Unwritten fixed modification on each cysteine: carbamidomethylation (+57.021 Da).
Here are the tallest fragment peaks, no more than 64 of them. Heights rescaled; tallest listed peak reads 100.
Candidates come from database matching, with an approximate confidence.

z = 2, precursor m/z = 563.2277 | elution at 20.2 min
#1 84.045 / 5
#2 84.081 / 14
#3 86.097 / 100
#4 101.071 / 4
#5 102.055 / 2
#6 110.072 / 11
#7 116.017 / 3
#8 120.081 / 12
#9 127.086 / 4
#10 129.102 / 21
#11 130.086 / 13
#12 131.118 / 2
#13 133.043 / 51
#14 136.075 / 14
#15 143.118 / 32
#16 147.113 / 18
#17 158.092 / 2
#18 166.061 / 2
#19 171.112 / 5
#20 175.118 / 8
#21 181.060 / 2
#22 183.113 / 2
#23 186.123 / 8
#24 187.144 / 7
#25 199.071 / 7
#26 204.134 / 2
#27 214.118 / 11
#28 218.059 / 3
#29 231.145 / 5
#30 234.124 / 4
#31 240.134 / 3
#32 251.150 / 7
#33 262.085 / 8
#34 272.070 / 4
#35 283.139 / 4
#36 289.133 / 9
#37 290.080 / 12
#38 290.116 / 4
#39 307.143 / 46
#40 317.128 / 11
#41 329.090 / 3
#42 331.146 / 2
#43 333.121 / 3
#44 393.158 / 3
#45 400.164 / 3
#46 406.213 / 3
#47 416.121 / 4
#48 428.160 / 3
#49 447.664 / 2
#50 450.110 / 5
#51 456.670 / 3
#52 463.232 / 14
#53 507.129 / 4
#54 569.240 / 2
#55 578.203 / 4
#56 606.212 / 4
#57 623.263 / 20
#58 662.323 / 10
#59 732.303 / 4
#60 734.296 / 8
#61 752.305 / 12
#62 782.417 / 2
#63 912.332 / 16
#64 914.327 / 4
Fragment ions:
84.045: Imm-E-H2O
84.081: Imm-K-NH3
86.097: Imm-L/I
102.055: Imm-E
129.102: y1-H2O
130.086: y1-NH3
133.043: Imm-C(cam)
147.113: y1
186.123: a2
214.118: b2
218.059: internal CG
262.085: internal CE-CO
272.070: internal CE-H2O
289.133: y2-H2O
290.080: internal CE
290.116: y2-NH3
307.143: y2
317.128: internal CGV
406.213: y3
447.664: y7-H2O++
450.110: internal CEC
456.670: y7++
463.232: y4
507.129: internal CECG
623.263: y5
734.296: y6-H2O
752.305: y6
912.332: y7
Top hit: [+43.0058]-GICECGVCK, probability 99%
PTMs: carbamylation on the N-terminus | Formula: C42H72N14O16S3 | Cleavages seen: 7 of 8 | Organism: Homo sapiens | Measured neutral mass: 1124.441 Da | Order not fixed by the main ion series: G1-I2

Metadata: Material from Homo sapiens was analysed. Experimental condition: material: lung tissue; clinical group: adjacent non-tumor lung; method: label-free LC-MS/MS, Q Exactive, basic reversed-phase fractionation; fraction: bRPLC fraction 11. Protein digestion was performed with trypsin. Frag. method: HCD.